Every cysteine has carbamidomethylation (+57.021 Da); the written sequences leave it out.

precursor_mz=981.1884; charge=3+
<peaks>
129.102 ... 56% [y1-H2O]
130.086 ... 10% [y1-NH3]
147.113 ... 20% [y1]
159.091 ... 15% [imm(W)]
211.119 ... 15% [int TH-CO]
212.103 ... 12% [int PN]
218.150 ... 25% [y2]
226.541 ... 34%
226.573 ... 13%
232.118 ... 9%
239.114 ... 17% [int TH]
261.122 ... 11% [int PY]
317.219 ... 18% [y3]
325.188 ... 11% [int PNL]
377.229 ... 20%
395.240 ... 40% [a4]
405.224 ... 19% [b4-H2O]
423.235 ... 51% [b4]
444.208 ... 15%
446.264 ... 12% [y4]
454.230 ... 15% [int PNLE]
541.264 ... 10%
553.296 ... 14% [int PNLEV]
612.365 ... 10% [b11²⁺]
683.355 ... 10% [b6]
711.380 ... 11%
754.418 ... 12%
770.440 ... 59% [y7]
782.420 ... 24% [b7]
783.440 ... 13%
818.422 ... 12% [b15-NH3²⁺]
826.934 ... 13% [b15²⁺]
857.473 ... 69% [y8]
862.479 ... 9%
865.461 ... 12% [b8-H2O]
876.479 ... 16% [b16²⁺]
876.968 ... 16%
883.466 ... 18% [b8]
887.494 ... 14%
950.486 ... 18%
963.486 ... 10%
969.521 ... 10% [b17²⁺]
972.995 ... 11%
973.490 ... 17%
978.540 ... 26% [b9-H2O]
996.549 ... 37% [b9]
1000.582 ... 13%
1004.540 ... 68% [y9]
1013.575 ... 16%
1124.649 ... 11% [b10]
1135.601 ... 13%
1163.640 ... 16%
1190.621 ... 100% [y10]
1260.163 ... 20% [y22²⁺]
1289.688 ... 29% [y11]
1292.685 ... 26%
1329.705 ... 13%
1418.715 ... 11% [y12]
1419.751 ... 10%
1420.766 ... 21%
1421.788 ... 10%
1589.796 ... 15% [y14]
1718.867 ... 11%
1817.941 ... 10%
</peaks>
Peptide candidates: {"LATHPYVTIKVEGNEVWFSPNLEVAK": "99%"}
Calculated mass: 2940.5385 Da; Share of listed intensity explained: 71%; Cleavages seen: 18 of 25; Protein match: Large ribosomal subunit protein uL6 (rplF, H9UD82); Location: 35-60; Organism: Fervidobacterium pennivorans

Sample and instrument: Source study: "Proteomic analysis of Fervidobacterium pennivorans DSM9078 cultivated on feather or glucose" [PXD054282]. Taxonomy: Fervidobacterium pennivorans DSM 9078. Recorded for this sample: strain: DSM 9078; genome: CP003260. Enzyme: trypsin. For these measurements the instrument was Orbitrap Exploris 480.